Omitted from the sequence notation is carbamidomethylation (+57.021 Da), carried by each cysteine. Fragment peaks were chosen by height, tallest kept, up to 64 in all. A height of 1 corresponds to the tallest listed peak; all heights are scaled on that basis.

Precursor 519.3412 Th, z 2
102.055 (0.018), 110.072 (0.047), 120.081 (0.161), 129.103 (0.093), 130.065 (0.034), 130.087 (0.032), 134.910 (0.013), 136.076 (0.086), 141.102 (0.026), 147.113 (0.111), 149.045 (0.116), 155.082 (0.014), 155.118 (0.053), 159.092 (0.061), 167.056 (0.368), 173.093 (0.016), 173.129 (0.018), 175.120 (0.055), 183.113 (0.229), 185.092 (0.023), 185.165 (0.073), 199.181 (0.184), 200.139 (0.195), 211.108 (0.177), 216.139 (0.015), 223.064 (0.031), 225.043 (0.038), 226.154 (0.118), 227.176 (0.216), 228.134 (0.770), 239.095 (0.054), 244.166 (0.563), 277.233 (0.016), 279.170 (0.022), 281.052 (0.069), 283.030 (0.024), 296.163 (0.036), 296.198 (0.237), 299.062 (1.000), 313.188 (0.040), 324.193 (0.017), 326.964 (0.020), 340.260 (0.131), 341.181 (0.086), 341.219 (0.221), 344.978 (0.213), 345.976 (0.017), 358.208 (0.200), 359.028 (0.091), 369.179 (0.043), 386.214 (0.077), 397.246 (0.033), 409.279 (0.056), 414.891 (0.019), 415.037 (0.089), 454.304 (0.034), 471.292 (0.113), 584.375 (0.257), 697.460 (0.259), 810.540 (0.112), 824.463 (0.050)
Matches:
#1 LNILLLNPK | 0.99
Mods: none; Molecular formula: C49H88N12O12; Protein: PTS transporter subunit IIA-likenitrogen-regulatory protein PtsN (TPE_1526, S6A418); Precursor neutral mass: 1036.668 Da; Residues whose order the peaks leave open: L1-N2
Fragment ions:
102.055 (0.018) unknown, 110.072 (0.047) unknown, 120.081 (0.161) unknown, 129.103 (0.093) y1-H2O, 130.065 (0.034) unknown, 130.087 (0.032) y1-NH3, 134.910 (0.013) unknown, 136.076 (0.086) unknown, 141.102 (0.026) unknown, 147.113 (0.111) y1, 149.045 (0.116) unknown, 155.082 (0.014) unknown, 155.118 (0.053) unknown, 159.092 (0.061) unknown, 167.056 (0.368) unknown, 173.093 (0.016) unknown, 173.129 (0.018) unknown, 175.120 (0.055) unknown, 183.113 (0.229) unknown, 185.092 (0.023) unknown, 185.165 (0.073) unknown, 199.181 (0.184) int IL-CO, 200.139 (0.195) a2, 211.108 (0.177) b2-NH3, 216.139 (0.015) unknown, 223.064 (0.031) unknown, 225.043 (0.038) unknown, 226.154 (0.118) y2-H2O, 227.176 (0.216) int IL, 228.134 (0.770) b2, 239.095 (0.054) unknown, 244.166 (0.563) y2, 277.233 (0.016) unknown, 279.170 (0.022) unknown, 281.052 (0.069) unknown, 283.030 (0.024) unknown, 296.163 (0.036) unknown, 296.198 (0.237) unknown, 299.062 (1.000) unknown, 313.188 (0.040) unknown, 324.193 (0.017) b3-NH3, 326.964 (0.020) unknown, 340.260 (0.131) int ILL, 341.181 (0.086) y3-NH3, 341.219 (0.221) b3, 344.978 (0.213) unknown, 345.976 (0.017) unknown, 358.208 (0.200) y3, 359.028 (0.091) unknown, 369.179 (0.043) unknown, 386.214 (0.077) unknown, 397.246 (0.033) unknown, 409.279 (0.056) unknown, 414.891 (0.019) unknown, 415.037 (0.089) unknown, 454.304 (0.034) b4, 471.292 (0.113) y4, 584.375 (0.257) y5, 697.460 (0.259) y6, 810.540 (0.112) y7, 824.463 (0.050) unknown

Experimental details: Conditions of this sample: organism: Treponema pedis; material: cell pellet. The proteins had been digested by trypsin. Instrument of acquisition: Q Exactive.